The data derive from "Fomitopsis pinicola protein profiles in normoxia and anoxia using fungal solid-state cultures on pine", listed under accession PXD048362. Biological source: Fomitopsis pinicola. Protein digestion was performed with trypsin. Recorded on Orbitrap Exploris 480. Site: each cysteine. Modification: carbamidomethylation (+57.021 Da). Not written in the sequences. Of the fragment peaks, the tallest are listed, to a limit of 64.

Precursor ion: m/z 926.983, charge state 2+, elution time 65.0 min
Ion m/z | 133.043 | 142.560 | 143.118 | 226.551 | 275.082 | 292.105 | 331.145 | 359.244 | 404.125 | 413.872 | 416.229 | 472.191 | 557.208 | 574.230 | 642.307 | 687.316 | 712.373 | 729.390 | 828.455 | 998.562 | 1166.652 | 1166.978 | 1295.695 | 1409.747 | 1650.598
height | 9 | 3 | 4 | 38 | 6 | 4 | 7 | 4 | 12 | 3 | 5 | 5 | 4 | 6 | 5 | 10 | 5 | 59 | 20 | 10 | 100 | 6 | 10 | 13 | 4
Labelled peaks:
359.244,y3 +LAR
729.390,y7
828.455,y8 +V
998.562,y10 +AV
1166.652,y12 +PA
1295.695,y13 +E
1409.747,y14 +N
687.316,b6
143.118,a2
275.082,CN internal
331.145,GIC internal
404.125,CNE internal
133.043,immonium C(cam)
Rank 1: LGICNEPAAVVPGSELAR
How sure: 90%
Explained intensity: 75%; Cleavages seen: 7 of 17; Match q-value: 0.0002; Observed mass: 1851.951 Da; Order not fixed by the main ion series: L1-C4, P7-A8, A9-V10, P12-E15, L16-R18